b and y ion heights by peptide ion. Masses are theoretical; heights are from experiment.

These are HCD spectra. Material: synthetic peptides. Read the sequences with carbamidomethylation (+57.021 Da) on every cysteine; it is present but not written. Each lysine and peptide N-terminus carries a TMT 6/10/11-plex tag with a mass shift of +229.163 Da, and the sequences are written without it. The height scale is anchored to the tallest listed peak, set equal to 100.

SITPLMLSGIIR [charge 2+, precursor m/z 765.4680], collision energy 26
175.1190	50	y1
288.2030	6	y2
317.2022	47	b1
430.2863	63	b2
531.3340	100	b3
545.3406	5	y5
658.4246	9	y6
741.4708	13	b5
872.5113	16	b6
902.5492	7	y8
985.5953	18	b7
999.6019	99	y9
1072.6274	7	b8
1100.6497	62	y10
1129.6488	19	b9
1213.7336	38	y11
1242.7329	19	b10
1355.8170	36	b11

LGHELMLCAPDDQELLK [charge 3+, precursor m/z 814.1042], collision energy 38
269.1710	12	b3²⁺
333.6923	71	b4²⁺
343.2543	3	b1
376.2757	36	y1
390.2343	100	b5²⁺
400.2757	5	b2
455.7545	35	b6²⁺
489.3598	33	y2
512.2966	9	b7²⁺
537.3347	14	b3
592.3119	4	b8²⁺
593.8295	3	y8²⁺
602.4438	24	y3
627.8304	1	b9²⁺
666.3773	22	b4
731.4865	11	y4
779.4613	17	b5
859.5450	6	y5
910.5018	16	b6
974.5720	5	y6
1023.5859	8	b7
1089.5989	3	y7
1183.6165	5	b8
1186.6517	13	y8
1254.6536	4	b9
1257.6888	2	y9
1417.7195	1	y10

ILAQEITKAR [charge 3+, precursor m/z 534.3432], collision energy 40
175.1190	94	y1
246.1561	15	y2
302.2106	9	y3²⁺
343.2543	97	b1
352.7345	10	y4²⁺
409.2765	72	y5²⁺
456.3383	91	b2
473.7978	6	y6²⁺
527.3754	99	b3
537.8271	16	y7²⁺
573.3456	48	y8²⁺
603.4139	10	y3
629.8876	100	y9²⁺
655.4340	77	b4
678.4368	28	b8²⁺
704.4617	31	y4
713.9553	38	b9²⁺
784.4766	94	b5
817.5457	25	y5
897.5607	16	b6
946.5883	28	y6
998.6083	8	b7
1074.6469	23	y7
1145.6840	37	y8
1258.7681	20	y9

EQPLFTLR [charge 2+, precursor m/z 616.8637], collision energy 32
175.1190	100	y1
288.2030	8	y2
359.2128	65	b1
389.2507	7	y3
487.2714	95	b2
536.3191	7	y4
584.3242	8	b3
649.4032	5	y5
697.4082	71	b4
746.4559	72	y6
844.4766	53	b5
874.5145	60	y7
945.5243	56	b6
1058.6084	31	b7

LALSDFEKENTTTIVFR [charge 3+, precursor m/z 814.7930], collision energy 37
175.1190	89	y1
322.1874	19	y2
343.2543	100	b1
414.2914	93	b2
421.2558	16	y3
527.3754	37	b3
534.3398	10	y4
614.4075	14	b4
635.3875	11	y5
681.9053	13	b8²⁺
719.4168	11	y10²⁺
729.4344	65	b5
736.4352	11	y6
746.4266	13	b9²⁺
783.9381	3	y11²⁺
803.4481	12	b10²⁺
837.4828	8	y7
853.9719	5	b11²⁺
857.4723	15	y12²⁺
876.5028	10	b6
904.4957	7	b12²⁺
914.9858	2	y13²⁺
951.5258	16	y8
955.0196	5	b13²⁺
958.5018	3	y14²⁺
1005.5454	12	b7
1011.5616	1	b14²⁺
1015.0438	3	y15²⁺
1050.5624	5	y16²⁺
1080.5684	11	y9
1134.6300	5	b16²⁺
1437.8263	3	y10
1566.8689	1	y11

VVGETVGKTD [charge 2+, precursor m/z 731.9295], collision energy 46
329.2386	100	b1
428.3070	32	b2
485.3285	19	b3
592.3503	10	y3
614.3711	42	b4
614.8869	2	b8²⁺
649.3718	30	y4
715.4188	27	b5
748.4402	10	y5
814.4872	7	b6
849.4879	8	y6
871.5087	6	b7
978.5305	1	y7
1035.5520	7	y8
1134.6204	4	y9

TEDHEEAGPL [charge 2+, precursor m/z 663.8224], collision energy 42
229.1547	60	y2
286.1761	9	y3
331.2179	4	b1
421.1981	52	b5²⁺
460.2605	10	b2
485.7194	34	b6²⁺
521.2380	6	b7²⁺
549.7487	5	b8²⁺
575.2874	100	b3
598.2751	1	b9²⁺
712.3463	24	b4
841.3889	13	b5
970.4315	12	b6
1041.4686	4	b7
1098.4901	3	b8

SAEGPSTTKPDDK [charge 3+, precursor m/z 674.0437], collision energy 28
317.2022	8	b1
376.2757	38	y1
388.2393	6	b2
491.3027	30	y2
517.2819	19	b3
530.8238	9	y5²⁺
574.3034	5	b4
581.3476	8	y6²⁺
659.3744	100	b9²⁺
703.3824	36	y4
723.9139	9	y9²⁺
752.4246	26	y10²⁺
765.4142	40	b11²⁺
816.9459	6	y11²⁺
822.9277	40	b12²⁺
852.4644	7	y12²⁺

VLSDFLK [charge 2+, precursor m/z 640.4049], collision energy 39
329.2386	100	b1
376.2757	72	y1
442.3227	40	b2
489.3598	23	y2
529.3547	13	b3
636.4282	59	y3
644.3817	79	b4
751.4551	12	y4
791.4501	22	b5
838.4872	30	y5
904.5341	13	b6
951.5712	32	y6

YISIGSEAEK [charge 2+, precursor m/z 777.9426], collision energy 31
376.2757	72	y1
393.2336	100	b1
505.3183	18	y2
506.3176	83	b2
576.3555	37	y3
593.3496	53	b3
705.3980	10	y4
706.4337	41	b4
763.4551	24	b5
792.4301	21	y5
849.4515	80	y6
962.5356	22	y7
979.5298	15	b7
1049.5676	63	y8
1050.5669	23	b8
1162.6517	26	y9
1179.6095	17	b9